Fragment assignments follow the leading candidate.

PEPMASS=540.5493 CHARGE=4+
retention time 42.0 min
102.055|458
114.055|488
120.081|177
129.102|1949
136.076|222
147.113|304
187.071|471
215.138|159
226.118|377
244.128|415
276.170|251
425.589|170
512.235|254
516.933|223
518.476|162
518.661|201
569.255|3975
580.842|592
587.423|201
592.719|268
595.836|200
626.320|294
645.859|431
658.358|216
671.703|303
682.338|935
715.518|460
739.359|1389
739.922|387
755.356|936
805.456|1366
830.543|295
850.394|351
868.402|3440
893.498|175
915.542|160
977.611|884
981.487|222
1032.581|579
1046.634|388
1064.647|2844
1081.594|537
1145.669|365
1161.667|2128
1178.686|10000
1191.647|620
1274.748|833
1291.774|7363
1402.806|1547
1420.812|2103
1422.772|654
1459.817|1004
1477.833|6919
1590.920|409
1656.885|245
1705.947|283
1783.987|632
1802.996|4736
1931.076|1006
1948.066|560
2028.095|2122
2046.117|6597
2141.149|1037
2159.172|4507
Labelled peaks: 147.11 y1 +K | 587.42 y5 | 715.52 y6 +K | 830.54 y7 +D | 977.61 y8 +F | 1064.65 y9 +S | 1178.69 y10 +N | 1291.77 y11 +I | 1420.81 y12 +E | 1477.83 y13 +G | 1590.92 y14 +L | 1705.95 y15 +D | 1803.00 y16 +P | 1931.08 y17 +K | 2046.12 y18 +D | 114.06 b1 +(+42.01)-A | 569.26 b5 | 682.34 b6 +L | 739.36 b7 +G | 868.40 b8 +E | 981.49 b9 +I | 129.10 y1-H2O | 1046.63 y9-H2O | 1161.67 y10-NH3 | 580.84 y10-H2O++ | 1274.75 y11-NH3 | 1402.81 y12-H2O | 1459.82 y13-H2O | 2028.10 y18-H2O | 850.39 b8-H2O | 2159.17 precursor | 187.07 int. GE | 244.13 int. DK | 512.24 int. PDLGE | 102.06 immonium E | 120.08 immonium F
Proposed peptides:
  (+42.01)-ADKPDLGEINSFDKAKLKK - 99%
Mods: acetylation on the N-terminus; Calculated mass: 2158.1634 Da; Precursor error: +2.2 ppm; Cleavages seen: 15 of 18; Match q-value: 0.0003; Protein's organism: Bos taurus; Stretches of unproven order: A15-K18

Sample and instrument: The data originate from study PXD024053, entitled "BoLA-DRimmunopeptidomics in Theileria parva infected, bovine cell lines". The specimen is from Bos taurus. Proteolytic digestion was not part of the sample preparation.